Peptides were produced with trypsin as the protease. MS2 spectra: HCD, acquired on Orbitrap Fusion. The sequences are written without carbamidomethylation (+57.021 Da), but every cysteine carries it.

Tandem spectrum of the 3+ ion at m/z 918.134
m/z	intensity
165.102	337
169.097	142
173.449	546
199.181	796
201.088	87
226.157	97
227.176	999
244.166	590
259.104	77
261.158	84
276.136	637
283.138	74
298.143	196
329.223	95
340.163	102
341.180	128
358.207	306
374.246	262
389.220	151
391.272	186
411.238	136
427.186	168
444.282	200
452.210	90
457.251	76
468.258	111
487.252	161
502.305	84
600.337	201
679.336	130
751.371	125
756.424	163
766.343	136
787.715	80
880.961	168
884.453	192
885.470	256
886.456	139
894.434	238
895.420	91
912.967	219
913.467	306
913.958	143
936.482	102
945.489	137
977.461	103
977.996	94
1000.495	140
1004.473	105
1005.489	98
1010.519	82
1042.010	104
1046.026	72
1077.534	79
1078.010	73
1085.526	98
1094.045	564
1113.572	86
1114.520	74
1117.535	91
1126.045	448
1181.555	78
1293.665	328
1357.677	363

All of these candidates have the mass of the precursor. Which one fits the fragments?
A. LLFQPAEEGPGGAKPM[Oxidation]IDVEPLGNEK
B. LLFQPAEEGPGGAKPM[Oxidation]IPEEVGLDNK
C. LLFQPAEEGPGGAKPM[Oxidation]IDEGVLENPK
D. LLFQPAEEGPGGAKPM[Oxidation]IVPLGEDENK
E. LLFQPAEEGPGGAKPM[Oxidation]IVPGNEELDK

(C)
Per candidate, the matched b and y ions number 13 for A, 13 for B, 18 for C, 13 for D and 12 for E.

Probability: 0.99
Annotation: b2 = 227.176, a2 = 199.181, internal-FQ = 276.136, y2 = 244.166, y22^2 = 1126.045, y12 = 1357.677, y12-CH4SO = 1293.665, y18^2+i = 913.467, y3 = 358.207, b3 = 374.246, y8 = 885.470, y18^2 = 912.967, y5 = 600.337, internal-PAE = 298.143, y17^2 = 884.453, internal-PAEE = 427.186, y18-CH4SO^2 = 880.961, y7 = 756.424, y4 = 487.252, internal-LFQ = 389.220, internal-PA = 169.097, y9 = 1000.495, internal-PGGAK = 411.238, y12^2 = 679.336, y3-NH3 = 341.180, y20^2 = 1042.010, y2-H2O = 226.157, y22-NH3^2 = 1117.535, internal-AE = 201.088, y10 = 1113.572, internal-LF = 261.158, b4 = 502.305, y21^2 = 1077.534, y23-NH3^2 = 1181.555